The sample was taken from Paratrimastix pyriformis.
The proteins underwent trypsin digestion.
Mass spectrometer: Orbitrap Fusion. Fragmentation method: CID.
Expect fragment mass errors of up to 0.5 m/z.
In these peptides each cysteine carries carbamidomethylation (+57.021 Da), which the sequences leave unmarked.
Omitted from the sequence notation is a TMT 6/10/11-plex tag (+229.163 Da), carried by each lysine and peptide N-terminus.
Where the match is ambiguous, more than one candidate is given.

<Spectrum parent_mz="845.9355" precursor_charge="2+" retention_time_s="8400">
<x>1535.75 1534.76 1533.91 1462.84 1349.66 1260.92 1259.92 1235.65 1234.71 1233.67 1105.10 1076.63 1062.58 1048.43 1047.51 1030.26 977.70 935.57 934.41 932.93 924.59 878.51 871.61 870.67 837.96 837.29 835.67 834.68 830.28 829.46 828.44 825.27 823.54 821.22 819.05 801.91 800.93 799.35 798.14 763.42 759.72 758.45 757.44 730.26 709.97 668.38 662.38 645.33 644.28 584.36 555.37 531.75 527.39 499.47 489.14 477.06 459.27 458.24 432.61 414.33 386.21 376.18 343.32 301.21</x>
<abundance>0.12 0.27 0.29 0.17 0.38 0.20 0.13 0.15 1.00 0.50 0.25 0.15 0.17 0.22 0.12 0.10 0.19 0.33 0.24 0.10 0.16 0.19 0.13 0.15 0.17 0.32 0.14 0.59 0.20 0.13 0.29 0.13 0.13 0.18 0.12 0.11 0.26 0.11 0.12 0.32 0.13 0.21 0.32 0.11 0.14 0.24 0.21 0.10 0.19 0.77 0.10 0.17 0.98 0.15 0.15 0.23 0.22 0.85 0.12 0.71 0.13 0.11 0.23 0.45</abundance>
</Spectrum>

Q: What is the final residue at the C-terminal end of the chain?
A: Residue: arginine (R).

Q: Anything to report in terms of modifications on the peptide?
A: No, nothing to report.

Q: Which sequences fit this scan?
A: {"LDWLLCSAACPR": "99%"}

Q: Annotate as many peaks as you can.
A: b1 = 343.32; y3-H2O = 414.33; b2 = 458.24; b2 isotope = 459.27; b3 or y6-NH3 = 644.28; b4 = 757.44; y7 = 821.22; prec-H2O^2 = 837.29; b5 = 870.67; y8 = 934.41; y9 = 1047.51; y10 = 1233.67

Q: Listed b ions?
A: b1, b2, b4 and b5.

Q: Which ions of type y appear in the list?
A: y7, y8, y9 and y10.

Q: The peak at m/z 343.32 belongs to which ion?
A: The identity of the m/z 343.32 peak is b1: the first residue (L), charge 1+.

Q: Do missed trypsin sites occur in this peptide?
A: Zero.